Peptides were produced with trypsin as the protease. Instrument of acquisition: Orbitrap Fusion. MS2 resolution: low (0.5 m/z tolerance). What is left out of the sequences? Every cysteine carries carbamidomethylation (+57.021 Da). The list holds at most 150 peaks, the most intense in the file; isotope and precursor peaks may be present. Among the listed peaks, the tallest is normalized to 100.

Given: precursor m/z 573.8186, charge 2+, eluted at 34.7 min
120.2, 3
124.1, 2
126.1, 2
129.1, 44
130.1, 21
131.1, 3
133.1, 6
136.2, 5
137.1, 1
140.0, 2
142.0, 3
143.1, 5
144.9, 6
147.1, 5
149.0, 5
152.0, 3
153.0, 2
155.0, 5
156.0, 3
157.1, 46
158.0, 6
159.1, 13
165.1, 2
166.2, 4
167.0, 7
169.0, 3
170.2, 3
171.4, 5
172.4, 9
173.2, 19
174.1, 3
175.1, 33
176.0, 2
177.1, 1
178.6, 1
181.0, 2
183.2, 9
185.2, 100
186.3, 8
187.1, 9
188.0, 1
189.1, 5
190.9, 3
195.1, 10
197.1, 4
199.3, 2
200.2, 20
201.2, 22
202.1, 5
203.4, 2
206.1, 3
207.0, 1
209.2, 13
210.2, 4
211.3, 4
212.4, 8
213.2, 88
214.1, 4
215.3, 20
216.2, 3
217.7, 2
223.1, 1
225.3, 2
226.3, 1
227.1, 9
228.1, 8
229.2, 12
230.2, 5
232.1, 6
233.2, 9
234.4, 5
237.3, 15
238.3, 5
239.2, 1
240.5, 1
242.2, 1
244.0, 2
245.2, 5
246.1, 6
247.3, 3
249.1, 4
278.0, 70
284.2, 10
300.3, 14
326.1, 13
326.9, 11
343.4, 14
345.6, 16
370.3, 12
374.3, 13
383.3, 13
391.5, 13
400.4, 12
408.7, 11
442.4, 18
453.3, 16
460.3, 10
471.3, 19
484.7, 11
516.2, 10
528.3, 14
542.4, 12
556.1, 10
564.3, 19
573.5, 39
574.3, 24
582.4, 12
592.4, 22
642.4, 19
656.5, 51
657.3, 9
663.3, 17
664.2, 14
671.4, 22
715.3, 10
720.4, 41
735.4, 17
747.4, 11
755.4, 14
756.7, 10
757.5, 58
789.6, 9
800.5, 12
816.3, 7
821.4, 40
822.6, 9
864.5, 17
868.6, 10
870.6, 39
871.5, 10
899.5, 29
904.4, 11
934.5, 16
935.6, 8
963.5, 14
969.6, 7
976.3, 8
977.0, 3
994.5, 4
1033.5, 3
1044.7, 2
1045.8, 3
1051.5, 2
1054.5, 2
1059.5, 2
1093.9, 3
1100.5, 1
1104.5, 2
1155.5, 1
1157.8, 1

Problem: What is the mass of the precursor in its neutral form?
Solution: By the relation M = (m/z − 1.00728) × 2, M is 1145.623 Da.

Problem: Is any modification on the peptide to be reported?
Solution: Yes, it is modified: oxidation on M9.

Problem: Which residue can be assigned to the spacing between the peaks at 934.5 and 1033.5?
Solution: The spacing of 99.0 matches valine (V), whose residue mass is 99.1.

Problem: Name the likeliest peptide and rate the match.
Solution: IVITGAGGM(+15.99)VGR
Est. probability: 99%
Competing matches: none in contention

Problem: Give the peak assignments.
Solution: 157.1 is y1-H2O | 175.1 is y1 | 185.2 is a2 | 195.1 is b2-H2O | 213.2 is b2 | 232.1 is y2 | 326.1 is b3 | 460.3 is y4-H2O | 592.4 is y6 | 663.3 is y7 | 720.4 is y8 | 816.3 is b9 | 821.4 is y9 | 822.6 is y9 13C | 934.5 is y10 | 935.6 is y10 13C | 1033.5 is y11

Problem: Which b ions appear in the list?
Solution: b2, b3 and b9.